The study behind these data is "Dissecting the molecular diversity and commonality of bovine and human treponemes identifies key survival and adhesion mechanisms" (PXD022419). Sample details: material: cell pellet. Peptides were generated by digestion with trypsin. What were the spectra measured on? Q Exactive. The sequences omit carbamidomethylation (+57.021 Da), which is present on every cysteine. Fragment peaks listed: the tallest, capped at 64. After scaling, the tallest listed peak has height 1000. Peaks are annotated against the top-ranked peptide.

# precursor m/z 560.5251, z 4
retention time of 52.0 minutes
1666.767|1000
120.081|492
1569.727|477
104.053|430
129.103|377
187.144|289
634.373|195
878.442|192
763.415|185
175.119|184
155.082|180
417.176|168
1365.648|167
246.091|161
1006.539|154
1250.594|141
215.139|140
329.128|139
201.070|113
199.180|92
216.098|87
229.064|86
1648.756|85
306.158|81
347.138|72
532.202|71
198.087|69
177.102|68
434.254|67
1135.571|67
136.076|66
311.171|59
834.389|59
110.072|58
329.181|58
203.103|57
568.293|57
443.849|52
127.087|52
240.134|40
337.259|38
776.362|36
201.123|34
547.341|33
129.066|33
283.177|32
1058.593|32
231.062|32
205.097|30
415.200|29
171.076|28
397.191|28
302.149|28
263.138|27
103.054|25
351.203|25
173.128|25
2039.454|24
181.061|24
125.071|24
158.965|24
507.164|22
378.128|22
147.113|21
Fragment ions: y(1) +R (175.119), y(2) +M (306.158), y(3) +K (434.254), y(4) +L (547.341), y(5) +S (634.373), y(6) +E (763.415), y(7) +D (878.442), y(8) +K (1006.539), y(9) +E (1135.571), y(9)(2+) (568.293), y(10) +D (1250.594), y(11) +D (1365.648), y(13) +GF (1569.727), y(14) +P (1666.767), b(2) +MN (246.091), b(3) +T (347.138), y(13)-H2O(2+) (776.362), y(14)-H2O (1648.756), b(2)-NH3 (229.064), b(3)-H2O (329.128), int PG-CO (127.087), int PG (155.082), int SL-CO (173.128), int GF-CO (177.102), int TI-CO (187.144), int NT-H2O (198.087), int SL (201.123), int GF (205.097), int TI (215.139), int NT (216.098), int DD (231.062), int PGF (302.149), int NTI-H2O (311.171), int NTI (329.181), int FDD (378.128), int PGFD (417.176), int PGFDD (532.202), imm(M) (104.053), imm(F) (120.081)
Proposed peptide: MNTIIPGFDDEKDESLKMR 99%
Elemental formula: C95H155N25O33S2
Theoretical neutral mass: 2238.0661 Da
Precursor neutral mass: 2238.071 Da
Order not shown by the fragments: M1-N2, G7-F8